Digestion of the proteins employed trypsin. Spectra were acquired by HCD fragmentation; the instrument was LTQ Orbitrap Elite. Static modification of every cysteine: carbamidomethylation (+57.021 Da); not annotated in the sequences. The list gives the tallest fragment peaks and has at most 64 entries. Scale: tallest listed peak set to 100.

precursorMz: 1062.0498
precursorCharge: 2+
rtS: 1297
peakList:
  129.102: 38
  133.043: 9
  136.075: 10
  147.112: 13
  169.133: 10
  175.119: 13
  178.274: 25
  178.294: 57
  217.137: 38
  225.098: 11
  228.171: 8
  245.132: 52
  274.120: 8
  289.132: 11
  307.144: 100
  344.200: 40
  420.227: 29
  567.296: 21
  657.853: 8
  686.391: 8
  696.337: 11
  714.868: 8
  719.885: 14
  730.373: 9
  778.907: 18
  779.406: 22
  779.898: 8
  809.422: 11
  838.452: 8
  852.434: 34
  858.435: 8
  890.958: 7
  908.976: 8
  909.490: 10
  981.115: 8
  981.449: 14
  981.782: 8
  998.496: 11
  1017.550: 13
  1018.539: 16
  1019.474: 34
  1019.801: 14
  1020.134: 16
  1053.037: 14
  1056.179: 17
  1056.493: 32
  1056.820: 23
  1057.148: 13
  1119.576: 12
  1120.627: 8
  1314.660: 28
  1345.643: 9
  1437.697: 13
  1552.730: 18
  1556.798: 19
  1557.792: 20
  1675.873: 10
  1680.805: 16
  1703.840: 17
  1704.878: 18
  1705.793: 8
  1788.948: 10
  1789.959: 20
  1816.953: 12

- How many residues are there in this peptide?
  17 residues long.

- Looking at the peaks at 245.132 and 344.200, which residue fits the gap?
  Delta = 99.068; match: valine (V) (residue mass 99.068).

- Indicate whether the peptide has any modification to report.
  No modification to report.

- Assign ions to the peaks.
  147.112 = y(1) +K | 307.144 = y(2) +C | 420.227 = y(3) +I | 567.296 = y(4) +F | 696.337 = y(5) +E | 809.422 = y(6) +I | 1437.697 = y(11) | 1552.730 = y(12) +D | 1680.805 = y(13) +K | 245.132 = b(2) +IM | 344.200 = b(3) +V | 686.391 = b(6) +VKD | 1314.660 = b(11) | 1556.798 = b(13) +IE | 778.907 = b(13)^2+ | 852.434 = b(14)^2+ +F | 1816.953 = b(15) +I | 908.976 = b(15)^2+ | 129.102 = y(1)-18 | 289.132 = y(2)-18 | 217.137 = a(2) | 1788.948 = a(15) | 1053.037 = precursor-18^2+ | 228.171 = int(VK) | 274.120 = int(IC) | 133.043 = C(cam) immonium | 779.406 = b(13)^2+ M+1 | 1557.792 = b(13) M+1 | 1789.959 = a(15) M+1

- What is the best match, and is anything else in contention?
  IMVVKDVEREDIEFICK
Confidence in the match: almost certain

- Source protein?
  T-complex protein 1 subunit delta (Cct4, P80315), residues 322 to 338.